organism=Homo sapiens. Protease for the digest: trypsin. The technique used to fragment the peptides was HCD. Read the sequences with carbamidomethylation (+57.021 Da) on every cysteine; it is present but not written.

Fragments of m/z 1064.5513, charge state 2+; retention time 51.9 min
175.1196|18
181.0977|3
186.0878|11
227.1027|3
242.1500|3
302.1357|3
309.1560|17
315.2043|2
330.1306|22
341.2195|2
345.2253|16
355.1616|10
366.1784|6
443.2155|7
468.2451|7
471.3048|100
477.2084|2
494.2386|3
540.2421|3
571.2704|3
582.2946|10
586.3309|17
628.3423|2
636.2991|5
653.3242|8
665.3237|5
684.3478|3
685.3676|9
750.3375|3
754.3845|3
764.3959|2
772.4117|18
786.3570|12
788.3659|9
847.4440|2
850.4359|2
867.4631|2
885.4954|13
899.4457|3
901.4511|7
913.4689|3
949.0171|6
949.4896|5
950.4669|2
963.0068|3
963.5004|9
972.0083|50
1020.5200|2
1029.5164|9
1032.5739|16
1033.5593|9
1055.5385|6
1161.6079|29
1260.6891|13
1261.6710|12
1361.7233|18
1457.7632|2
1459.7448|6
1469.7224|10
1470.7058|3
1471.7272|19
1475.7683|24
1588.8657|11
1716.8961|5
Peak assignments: 175.1196 (y1 +R); 471.3048 (y4 +PAK); 586.3309 (y5 +D); 772.4117 (y6 +W); 885.4954 (y7 +L); 1032.5739 (y8 +F); 1161.6079 (y9 +E); 355.1616 (b3 +(+42.01)-TNP); 665.3237 (b6-H2O); 950.4669 (b9-NH3); 1055.5385 (prec-H2O++)
Leading candidate: (+42.01)-TNPSQLNAVEFLWDPAKR
Match probability: 0.99
Elemental formula: C96H146N26O29
Monoisotopic mass: 2127.0749 Da
Precursor mass error: +6.2 ppm
Bonds covered: 8 of 17
Neutral mass: 2127.088 Da
Residues whose order the peaks leave open: T1-P3, S4-V9, P15-K17